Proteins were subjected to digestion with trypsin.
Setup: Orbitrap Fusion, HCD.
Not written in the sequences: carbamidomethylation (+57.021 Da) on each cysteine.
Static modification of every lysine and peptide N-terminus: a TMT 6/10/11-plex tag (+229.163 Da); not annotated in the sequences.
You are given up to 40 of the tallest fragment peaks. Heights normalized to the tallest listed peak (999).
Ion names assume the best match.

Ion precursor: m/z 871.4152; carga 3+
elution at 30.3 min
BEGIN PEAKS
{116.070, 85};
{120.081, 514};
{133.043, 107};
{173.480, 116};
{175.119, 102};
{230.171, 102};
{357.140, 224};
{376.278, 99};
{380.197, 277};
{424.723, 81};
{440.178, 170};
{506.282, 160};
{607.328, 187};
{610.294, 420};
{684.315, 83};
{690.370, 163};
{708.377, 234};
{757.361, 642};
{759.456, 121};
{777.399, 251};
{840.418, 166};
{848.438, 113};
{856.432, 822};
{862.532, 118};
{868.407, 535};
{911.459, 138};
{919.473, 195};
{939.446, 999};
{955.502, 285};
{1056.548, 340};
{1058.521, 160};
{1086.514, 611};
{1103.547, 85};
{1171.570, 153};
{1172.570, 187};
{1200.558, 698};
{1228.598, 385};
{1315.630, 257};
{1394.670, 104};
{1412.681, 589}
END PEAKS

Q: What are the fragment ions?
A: [(175.12, "y1"), (610.29, "y5"), (757.36, "y6"), (856.43, "y7"), (955.50, "y8"), (1056.55, "y9"), (1171.57, "y10"), (1228.60, "y11"), (1315.63, "y12"), (1412.68, "y13"), (506.28, "b2"), (607.33, "b3"), (708.38, "b4"), (868.41, "b5"), (939.45, "b6"), (1086.51, "b7"), (1200.56, "b8"), (1394.67, "y13-H2O"), (690.37, "b4-H2O"), (840.42, "a5"), (1058.52, "a7"), (357.14, "internal PSGD"), (120.08, "Imm-F"), (133.04, "Imm-C(cam)"), (230.17, "cleaved tag"), (1172.57, "y10 13C")]

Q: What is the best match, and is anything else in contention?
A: EFTTCAFNPSGDTVVFGTYNR (confident)

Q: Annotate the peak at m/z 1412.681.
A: m/z 1412.681 is assigned as y13, that is, the last 13 residues (PSGDTVVFGTYNR), charge 1+.

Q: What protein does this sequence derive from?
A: Intraflagellar transport protein 172 (IFT172, Q5DM57), residues 247 to 267.

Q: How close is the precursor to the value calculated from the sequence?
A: Taking 871.4145 as the calculated m/z, the error equals +0.8 ppm.